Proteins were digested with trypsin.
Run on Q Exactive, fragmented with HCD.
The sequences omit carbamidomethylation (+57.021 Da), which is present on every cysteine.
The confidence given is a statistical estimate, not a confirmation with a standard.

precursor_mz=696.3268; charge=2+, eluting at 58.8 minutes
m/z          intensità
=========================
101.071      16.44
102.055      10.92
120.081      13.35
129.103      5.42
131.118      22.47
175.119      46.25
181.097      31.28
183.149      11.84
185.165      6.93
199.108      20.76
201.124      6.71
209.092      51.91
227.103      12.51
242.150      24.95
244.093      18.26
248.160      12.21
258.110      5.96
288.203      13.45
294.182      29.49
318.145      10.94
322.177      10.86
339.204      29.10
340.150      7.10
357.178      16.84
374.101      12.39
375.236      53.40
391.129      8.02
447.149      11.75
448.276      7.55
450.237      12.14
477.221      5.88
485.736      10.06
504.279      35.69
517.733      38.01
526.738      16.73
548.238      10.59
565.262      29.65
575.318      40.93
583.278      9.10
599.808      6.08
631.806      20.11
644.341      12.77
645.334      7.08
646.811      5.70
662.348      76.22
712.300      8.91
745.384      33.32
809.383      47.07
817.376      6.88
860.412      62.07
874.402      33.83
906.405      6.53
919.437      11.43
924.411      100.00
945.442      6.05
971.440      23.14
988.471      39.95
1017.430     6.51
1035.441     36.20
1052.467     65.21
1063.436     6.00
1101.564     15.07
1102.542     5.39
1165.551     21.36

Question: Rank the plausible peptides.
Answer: EPIQDM[Oxidation]SAESIR - firm, 99%

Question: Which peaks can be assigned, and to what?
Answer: 101.071 [immonium Q], 102.055 [a1+], 175.119 [y1+], 199.108 [a2+], 201.124 [int(SI)], 209.092 [b2-H2O+], 227.103 [b2+], 242.150 [int(IQ)], 244.093 [int(QD)], 288.203 [y2+], 322.177 [b3-H2O+], 339.204 [int(PIQ)], 357.178 [int(IQD)], 375.236 [y3+], 391.129 [int(QDM[Oxidation])], 450.237 [b4-H2O+], 504.279 [y4+], 517.733 [y9-H2O++], 526.738 [y9++], 565.262 [b5-H2O+], 575.318 [y5+], 583.278 [b5+], 599.808 [y11-CH4SO++], 631.806 [y11++], 644.341 [y6-H2O+], 662.348 [y6+], 712.300 [b6-H2O+], 745.384 [y7-CH4SO+], 809.383 [y7+], 860.412 [y8-CH4SO+], 906.405 [y8-H2O+], 924.411 [y8+], 988.471 [y9-CH4SO+], 1017.430 [b9+], 1035.441 [y9-NH3+], 1052.467 [y9+], 1165.551 [y10+]

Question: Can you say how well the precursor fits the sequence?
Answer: Referenced to the computed m/z of 696.3272, the error is -0.6 ppm.

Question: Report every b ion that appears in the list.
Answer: b2, b5 and b9.